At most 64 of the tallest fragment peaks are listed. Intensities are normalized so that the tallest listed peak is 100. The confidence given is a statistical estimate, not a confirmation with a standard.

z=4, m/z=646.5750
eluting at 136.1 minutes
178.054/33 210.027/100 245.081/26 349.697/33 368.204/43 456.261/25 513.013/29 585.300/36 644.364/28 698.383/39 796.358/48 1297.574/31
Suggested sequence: RPNPSEDEDSVAKALFELEATHK
Confidence: 0.90
Mods: none
Calculated monoisotopic mass: 2582.2613 Da
Mass error: +3.7 ppm
Bonds covered: 6 of 22
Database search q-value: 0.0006
Precursor neutral mass: 2582.271 Da
Order not shown by the fragments: R1-N3, P4-D7, E8-A12, K13-E17, A20-K23
Assigned peaks:
456.261: y4
585.300: y5
698.383: y6
349.697: y6++
368.204: b3
796.358: b7
1297.574: b12

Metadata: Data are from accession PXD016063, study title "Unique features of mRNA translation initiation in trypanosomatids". The study covers Leishmania tarentolae and Trypanosoma cruzi strain CL Brener. Digestion enzyme: trypsin. Data acquired on Q Exactive.